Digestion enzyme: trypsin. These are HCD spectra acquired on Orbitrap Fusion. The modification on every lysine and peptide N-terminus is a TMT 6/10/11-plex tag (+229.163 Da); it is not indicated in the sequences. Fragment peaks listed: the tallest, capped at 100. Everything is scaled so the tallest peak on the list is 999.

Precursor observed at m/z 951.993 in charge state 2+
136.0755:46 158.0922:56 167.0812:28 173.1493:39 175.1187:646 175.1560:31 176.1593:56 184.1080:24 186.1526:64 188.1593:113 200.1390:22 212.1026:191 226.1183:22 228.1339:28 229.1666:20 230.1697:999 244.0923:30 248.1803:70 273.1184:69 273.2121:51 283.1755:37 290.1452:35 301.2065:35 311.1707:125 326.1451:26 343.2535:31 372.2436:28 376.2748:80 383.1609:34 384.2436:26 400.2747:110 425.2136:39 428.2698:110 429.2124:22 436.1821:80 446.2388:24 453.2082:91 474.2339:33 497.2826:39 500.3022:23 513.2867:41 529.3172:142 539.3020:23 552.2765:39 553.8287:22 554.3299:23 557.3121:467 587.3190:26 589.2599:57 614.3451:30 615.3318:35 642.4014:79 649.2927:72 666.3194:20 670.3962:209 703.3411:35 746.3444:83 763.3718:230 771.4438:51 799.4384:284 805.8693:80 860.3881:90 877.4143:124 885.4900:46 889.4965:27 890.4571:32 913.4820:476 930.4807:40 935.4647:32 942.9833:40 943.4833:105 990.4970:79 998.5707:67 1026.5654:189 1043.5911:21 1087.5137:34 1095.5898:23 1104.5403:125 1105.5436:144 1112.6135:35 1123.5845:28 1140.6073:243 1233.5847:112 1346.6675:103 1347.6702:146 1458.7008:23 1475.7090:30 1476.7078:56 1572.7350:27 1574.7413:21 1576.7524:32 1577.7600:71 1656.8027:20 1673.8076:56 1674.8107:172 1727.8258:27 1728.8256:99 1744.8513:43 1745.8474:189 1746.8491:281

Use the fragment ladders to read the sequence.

The precursor is at m/z 951.993, its charge is 2+, and its neutral mass is 1901.971 Da.

y ladder from the C-terminus, baseline water + proton = 19.018:
y1 175.1187: +156.1009 = R
y2 290.1452: +115.0265 = D
y3 453.2082: +163.0630 = Y
y4 552.2765: +99.0683 = V
y5 666.3194: +114.0429 = N
y6 763.3718: +97.0524 = P
y7 877.4143: +114.0425 = N
y8 990.4970: +113.0827 = L/I
y9 1104.5403: +114.0433 = N
y10 1233.5847: +129.0444 = E
y11 1346.6675: +113.0828 = L/I
y12 1475.7090: +129.0415 = E
y13 1576.7524: +101.0434 = T
End of the y ladder to MH+: 326.23 = P with the terminal +229.16

b ladder (N-terminus first), start = proton (1.007):
b2 428.2698: +427.2625 = a gap that may be P + T, after taking off the terminal +229.16 (this step gives no order)
b3 557.3121: +129.0423 = E
b4 670.3962: +113.0841 = L/I
b5 799.4384: +129.0422 = E
b6 913.4820: +114.0436 = N
b7 1026.5654: +113.0834 = L/I
b8 1140.6073: +114.0419 = N

matched_peptide = PTEIENINPNVYDR; calculated_mass = 1901.969 Da. The masses do not tell L from I, so that choice is not read from the ladders.

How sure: 0.99
Ion assignments: 230.1697 -> intact tag | 175.1187 -> y1 | 913.4820 -> b6 | 557.3121 -> b3 | 799.4384 -> b5 | 1140.6073 -> b8 | 763.3718 -> y6 | 670.3962 -> b4 | 212.1026 -> int(NP) | 1026.5654 -> b7 | 1347.6702 -> y11 13C | 1105.5436 -> y9 13C | 529.3172 -> a3 | 1104.5403 -> y9 | 311.1707 -> int(PNV) | 877.4143 -> y7 | 1233.5847 -> y10 | 428.2698 -> b2 | 400.2747 -> a2 | 943.4833 -> precursor-NH3 2+ | 1346.6675 -> y11 | 453.2082 -> y3 | 860.3881 -> y7-NH3 | 746.3444 -> y6-NH3 | 436.1821 -> y3-NH3 | 990.4970 -> y8 | 642.4014 -> a4 | 649.2927 -> y5-NH3 | 273.1184 -> y2-NH3 | 998.5707 -> a7 | 589.2599 -> int(PNVYD) | 158.0922 -> y1-NH3 | 771.4438 -> a5 | 136.0755 -> imm(Y) | 885.4900 -> a6 | 942.9833 -> precursor-H2O 2+ | 552.2765 -> y4 | 425.2136 -> int(NPNV) | 1112.6135 -> a8 | 290.1452 -> y2 | 1087.5137 -> y9-NH3 | 474.2339 -> int(PNVY) | 1576.7524 -> y13 | 1475.7090 -> y12 | 244.0923 -> int(EN) | 1123.5845 -> b8-NH3 | 228.1339 -> int(NI) | 326.1451 -> int(NPN) | 184.1080 -> int(NP-CO) | 539.3020 -> b3-H2O | 200.1390 -> int(NI-CO) | 666.3194 -> y5